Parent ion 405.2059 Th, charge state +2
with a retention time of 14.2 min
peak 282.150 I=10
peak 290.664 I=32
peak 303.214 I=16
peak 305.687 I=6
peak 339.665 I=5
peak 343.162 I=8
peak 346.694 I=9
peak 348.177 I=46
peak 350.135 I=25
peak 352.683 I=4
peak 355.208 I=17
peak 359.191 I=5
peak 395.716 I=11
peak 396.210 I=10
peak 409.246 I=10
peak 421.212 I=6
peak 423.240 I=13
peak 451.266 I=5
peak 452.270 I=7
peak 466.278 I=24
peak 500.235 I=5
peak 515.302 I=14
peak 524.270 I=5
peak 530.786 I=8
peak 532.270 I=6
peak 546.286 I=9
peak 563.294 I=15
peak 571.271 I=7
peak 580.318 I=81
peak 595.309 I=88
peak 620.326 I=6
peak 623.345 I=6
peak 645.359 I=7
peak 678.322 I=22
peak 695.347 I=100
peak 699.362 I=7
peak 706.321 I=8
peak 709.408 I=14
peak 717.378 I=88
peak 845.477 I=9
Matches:
1) DAVDYVK [90%]
Mods: none | Molecular formula: C36H56N8O13 | Precursor mass error: +0.7 ppm | Cleavages seen: 3 of 6 | From protein: Sphingosine-1-phosphate lyase (MXAN_2880, Q1D8D2) | Protein positions: 464-470 | Neutral mass: 808.397 Da
Fragment annotation:
peak 282.150 I=10 [?]
peak 290.664 I=32 [?]
peak 303.214 I=16 [?]
peak 305.687 I=6 [?]
peak 339.665 I=5 [?]
peak 343.162 I=8 [?]
peak 346.694 I=9 [?]
peak 348.177 I=46 [?]
peak 350.135 I=25 [?]
peak 352.683 I=4 [?]
peak 355.208 I=17 [?]
peak 359.191 I=5 [?]
peak 395.716 I=11 [?]
peak 396.210 I=10 [?]
peak 409.246 I=10 [y3]
peak 421.212 I=6 [?]
peak 423.240 I=13 [?]
peak 451.266 I=5 [?]
peak 452.270 I=7 [?]
peak 466.278 I=24 [?]
peak 500.235 I=5 [?]
peak 515.302 I=14 [?]
peak 524.270 I=5 [y4]
peak 530.786 I=8 [?]
peak 532.270 I=6 [?]
peak 546.286 I=9 [?]
peak 563.294 I=15 [?]
peak 571.271 I=7 [?]
peak 580.318 I=81 [?]
peak 595.309 I=88 [?]
peak 620.326 I=6 [?]
peak 623.345 I=6 [y5]
peak 645.359 I=7 [?]
peak 678.322 I=22 [?]
peak 695.347 I=100 [?]
peak 699.362 I=7 [?]
peak 706.321 I=8 [?]
peak 709.408 I=14 [?]
peak 717.378 I=88 [?]
peak 845.477 I=9 [?]

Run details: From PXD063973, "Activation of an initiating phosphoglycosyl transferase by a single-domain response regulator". Sample from Myxococcus xanthus DK 1622. Sample details: strain: DK1622 background; material: cells. Protein digestion was performed with trypsin. Acquisition: HCD on Orbitrap Exploris 480.